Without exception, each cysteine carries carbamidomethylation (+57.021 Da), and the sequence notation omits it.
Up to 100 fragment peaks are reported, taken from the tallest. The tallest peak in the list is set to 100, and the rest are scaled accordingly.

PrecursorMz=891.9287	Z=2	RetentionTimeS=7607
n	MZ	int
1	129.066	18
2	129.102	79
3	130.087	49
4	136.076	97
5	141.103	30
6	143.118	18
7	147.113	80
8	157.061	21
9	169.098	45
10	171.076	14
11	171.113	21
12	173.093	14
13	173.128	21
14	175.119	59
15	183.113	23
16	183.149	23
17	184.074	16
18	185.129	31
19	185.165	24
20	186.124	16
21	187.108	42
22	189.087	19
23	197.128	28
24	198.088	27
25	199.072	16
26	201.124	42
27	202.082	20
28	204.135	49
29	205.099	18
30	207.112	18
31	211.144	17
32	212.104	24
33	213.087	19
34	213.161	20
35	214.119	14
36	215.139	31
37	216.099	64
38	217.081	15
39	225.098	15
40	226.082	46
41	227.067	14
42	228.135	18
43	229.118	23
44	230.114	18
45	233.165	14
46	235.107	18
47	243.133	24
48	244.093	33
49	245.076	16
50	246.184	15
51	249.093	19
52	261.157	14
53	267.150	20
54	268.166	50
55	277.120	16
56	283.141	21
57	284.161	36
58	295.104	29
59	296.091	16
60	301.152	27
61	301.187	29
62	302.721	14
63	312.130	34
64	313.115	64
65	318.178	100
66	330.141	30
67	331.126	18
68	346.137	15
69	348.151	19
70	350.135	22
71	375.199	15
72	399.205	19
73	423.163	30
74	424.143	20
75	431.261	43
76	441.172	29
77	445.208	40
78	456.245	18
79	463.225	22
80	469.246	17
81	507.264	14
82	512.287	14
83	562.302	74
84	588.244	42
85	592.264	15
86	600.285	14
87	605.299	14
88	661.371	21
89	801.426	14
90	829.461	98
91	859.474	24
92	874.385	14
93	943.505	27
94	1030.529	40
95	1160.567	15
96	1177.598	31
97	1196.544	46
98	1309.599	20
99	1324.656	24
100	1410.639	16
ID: ENSQFFSNPAVMINGK, very strong
PTMs: none; Elemental formula: C78H119N21O25S; Mass error: +1.2 ppm; Explained intensity: 45%; Bond coverage: 12 of 15; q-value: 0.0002; Taxon: Caenorhabditis elegans; Measured neutral mass: 1781.843 Da; Order taken from the database: E1-N2, Q4-F5, P9-A10
Matched peaks: y3 318.18 | y8 829.46 | y1 147.11 | y1-H2O 129.10 | y5 562.30 | a2 216.10 | b3-H2O 313.12 | PAV internal 268.17 | y1-NH3 130.09 | y2 204.14 | b2-H2O 226.08 | y4 431.26 | y2-NH3 187.11 | b5-H2O 588.24 | y10 1030.53 | NSQ-H2O internal 312.13 | b2 244.09 | y11 1177.60 | NSQ internal 330.14 | b4-H2O 441.17 | y9 943.51 | y3-NH3 301.15 | NPA internal 283.14 | y6 661.37 | PAVM internal 399.21 | b3 331.13 | y2-H2O 186.12 | y11-NH3 1160.57 | b2-NH3 227.07 | y10-NH3^2+ 507.26 | PAVMI internal 512.29

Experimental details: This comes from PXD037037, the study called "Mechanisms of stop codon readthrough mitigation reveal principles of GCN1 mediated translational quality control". Species listed for the study: Caenorhabditis elegans and Homo sapiens. The protease here was trypsin. The peptide ions were fragmented by HCD; the mass spectrometer was Q Exactive HF.